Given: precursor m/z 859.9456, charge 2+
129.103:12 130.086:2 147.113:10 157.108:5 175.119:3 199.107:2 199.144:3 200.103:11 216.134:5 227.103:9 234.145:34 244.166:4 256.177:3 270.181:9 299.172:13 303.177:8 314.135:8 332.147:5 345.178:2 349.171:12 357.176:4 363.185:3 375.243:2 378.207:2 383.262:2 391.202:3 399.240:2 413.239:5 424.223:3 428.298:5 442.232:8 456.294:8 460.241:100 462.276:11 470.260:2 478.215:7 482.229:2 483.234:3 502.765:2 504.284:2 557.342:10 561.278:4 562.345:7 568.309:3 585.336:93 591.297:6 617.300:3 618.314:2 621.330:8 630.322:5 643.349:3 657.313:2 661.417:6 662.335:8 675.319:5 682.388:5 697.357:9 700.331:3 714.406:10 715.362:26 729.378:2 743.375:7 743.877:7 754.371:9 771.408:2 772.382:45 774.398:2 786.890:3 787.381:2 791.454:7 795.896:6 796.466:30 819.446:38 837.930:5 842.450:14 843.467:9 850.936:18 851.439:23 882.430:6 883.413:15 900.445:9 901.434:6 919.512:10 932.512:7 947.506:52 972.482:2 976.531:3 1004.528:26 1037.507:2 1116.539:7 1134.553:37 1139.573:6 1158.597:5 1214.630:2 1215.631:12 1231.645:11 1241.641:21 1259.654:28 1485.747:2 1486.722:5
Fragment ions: y1-H2O (129.103), y1-NH3 (130.086), y1 (147.113), TP internal (199.107), y2-H2O (216.134), EP internal (227.103), y2 (234.145), b2 (256.177), PES internal (314.135), y3-H2O (345.178), y3 (363.185), a4 (428.298), y4-H2O (442.232), b4 (456.294), y4 (460.241), b9++ (502.765), a5 (557.342), b5-NH3 (568.309), b5 (585.336), y6 (618.314), b6 (682.388), y7-H2O (697.357), y7 (715.362), b14++ (743.375), b14++ isotope (743.877), y8-H2O (754.371), y8 (772.382), b15++ (786.890), a7 (791.454), b7 (819.446), precursor-H2O++ (850.936), precursor-NH3++ (851.439), y9-H2O (882.430), y9-NH3 (883.413), y9 (900.445), a8 (919.512), b8 (947.506), a9 (976.531), b9 (1004.528), y10 (1037.507), y11-H2O (1116.539), y11 (1134.553), b11 (1158.597), b12-H2O (1241.641), b12 (1259.654), b14 (1485.747)
Potential peptides:
  RVSLEPHQGPGTPESK, almost certain
Mods: none | Chemical formula: C73H119N23O25 | Calculated monoisotopic mass: 1717.8747 Da | Mass error: +1.1 ppm | Explained intensity: 70% | Backbone bonds with an ion: 13 of 15 | Source protein: Nuclear mitotic apparatus protein 1 (NUMA1, Q14980)

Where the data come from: The analysed material came from Homo sapiens. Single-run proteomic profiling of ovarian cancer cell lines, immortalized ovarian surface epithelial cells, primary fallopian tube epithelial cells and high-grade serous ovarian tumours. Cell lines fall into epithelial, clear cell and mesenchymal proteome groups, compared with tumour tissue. Sample conditions: material: cell line; strain: JHOS2. Protease for the digest: trypsin. Fragmentation was done with HCD.